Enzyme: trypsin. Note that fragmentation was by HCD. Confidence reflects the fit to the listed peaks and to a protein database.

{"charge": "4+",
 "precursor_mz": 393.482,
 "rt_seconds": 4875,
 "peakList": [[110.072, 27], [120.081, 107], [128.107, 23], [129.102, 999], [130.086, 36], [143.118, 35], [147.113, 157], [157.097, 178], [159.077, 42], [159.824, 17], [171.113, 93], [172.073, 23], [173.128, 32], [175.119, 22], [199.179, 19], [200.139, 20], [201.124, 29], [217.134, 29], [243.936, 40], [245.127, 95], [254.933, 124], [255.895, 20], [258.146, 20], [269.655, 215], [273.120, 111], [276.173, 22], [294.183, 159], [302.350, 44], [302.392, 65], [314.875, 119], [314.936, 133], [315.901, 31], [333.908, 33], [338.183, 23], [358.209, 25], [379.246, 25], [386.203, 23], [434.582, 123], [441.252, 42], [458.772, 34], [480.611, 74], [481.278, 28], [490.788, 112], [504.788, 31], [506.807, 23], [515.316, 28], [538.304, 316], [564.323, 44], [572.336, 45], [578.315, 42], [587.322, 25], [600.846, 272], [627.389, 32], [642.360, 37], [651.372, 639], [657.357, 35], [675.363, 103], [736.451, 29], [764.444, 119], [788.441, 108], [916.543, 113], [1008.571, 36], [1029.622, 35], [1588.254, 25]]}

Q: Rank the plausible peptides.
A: LGVTGNIKIHPFFK
Estimated confidence: very high

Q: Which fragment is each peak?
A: 110.072 immonium H | 120.081 immonium F | 129.102 y(1)-H2O+ | 130.086 y(1)-NH3+ | 143.118 a(2)+ | 147.113 y(1)+ | 157.097 internal-GV | 159.077 internal-TG | 171.113 b(2)+ | 172.073 internal-GN | 173.128 internal-VT-CO | 201.124 internal-VT | 217.134 internal-PF-CO | 245.127 internal-PF | 258.146 internal-GVT | 269.655 y(4)++ | 273.120 internal-TGN | 294.183 y(2)+ | 338.183 y(5)++ | 379.246 internal-KIH | 386.203 internal-TGNI | 434.582 y(11)+++ | 441.252 y(3)+ | 458.772 y(7)++ | 506.807 y(8)-NH3++ | 515.316 y(8)++ | 538.304 y(4)+ | 572.336 y(9)++ | 600.846 y(10)++ | 642.360 y(11)-H2O++ | 651.372 y(11)++ | 675.363 y(5)+ | 788.441 y(6)+ | 916.543 y(7)+ | 1029.622 y(8)+

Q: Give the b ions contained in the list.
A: b2.